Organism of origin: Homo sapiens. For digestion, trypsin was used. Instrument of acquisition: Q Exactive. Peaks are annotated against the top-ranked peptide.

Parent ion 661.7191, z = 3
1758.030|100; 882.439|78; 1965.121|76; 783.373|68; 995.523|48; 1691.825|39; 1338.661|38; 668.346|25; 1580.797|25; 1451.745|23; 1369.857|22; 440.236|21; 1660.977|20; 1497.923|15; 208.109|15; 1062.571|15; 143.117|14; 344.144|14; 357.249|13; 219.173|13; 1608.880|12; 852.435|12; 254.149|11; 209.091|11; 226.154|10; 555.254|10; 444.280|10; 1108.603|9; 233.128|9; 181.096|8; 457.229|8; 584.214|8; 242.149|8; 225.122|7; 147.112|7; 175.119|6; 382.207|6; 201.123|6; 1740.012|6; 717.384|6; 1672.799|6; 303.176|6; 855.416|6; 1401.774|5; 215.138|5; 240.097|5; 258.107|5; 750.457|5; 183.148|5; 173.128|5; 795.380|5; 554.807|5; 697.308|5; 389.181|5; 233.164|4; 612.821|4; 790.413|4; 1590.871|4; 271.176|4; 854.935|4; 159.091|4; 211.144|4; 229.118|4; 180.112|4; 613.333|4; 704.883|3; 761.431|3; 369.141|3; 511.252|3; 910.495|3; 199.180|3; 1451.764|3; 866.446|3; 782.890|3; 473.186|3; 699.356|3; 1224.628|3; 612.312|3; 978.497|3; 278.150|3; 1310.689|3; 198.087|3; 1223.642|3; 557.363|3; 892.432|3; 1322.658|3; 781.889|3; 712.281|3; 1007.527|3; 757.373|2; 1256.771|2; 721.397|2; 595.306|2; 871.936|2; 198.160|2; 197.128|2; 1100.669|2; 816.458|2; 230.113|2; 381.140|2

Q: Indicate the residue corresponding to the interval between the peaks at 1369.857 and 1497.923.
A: The spacing of 128.066 matches glutamine (Q), whose residue mass is 128.059.

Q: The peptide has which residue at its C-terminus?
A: K, that is, lysine.

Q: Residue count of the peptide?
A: 17 amino acid residues.

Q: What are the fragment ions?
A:
147.112,y1
357.249,y3
444.280,y4
557.363,y5
1100.669,y10
1256.771,y11
1369.857,y12
1497.923,y13
1660.977,y14
1758.030,y15
1740.012,y15-H2O
208.109,b2-H2O
209.091,b2-NH3
866.446,b7-NH3
1310.689,b11-NH3
704.883,b12-H2O^2+
761.431,b13-H2O^2+
1608.880,b14-H2O
389.181,internal PYQ

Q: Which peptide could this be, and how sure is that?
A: QPPYQLRPSLFVLSPIK
Reliability: high

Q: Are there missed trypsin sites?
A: No missed sites.

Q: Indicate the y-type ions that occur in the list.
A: y1, y3, y4, y5, y10, y11, y12, y13, y14 and y15.

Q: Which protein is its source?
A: Synaptopodin (SYNPO, Q8N3V7), residues 806 to 822.

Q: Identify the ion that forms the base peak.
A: It is y15 at m/z 1758.030: the last 15 residues (PYQLRPSLFVLSPIK), charge 1+.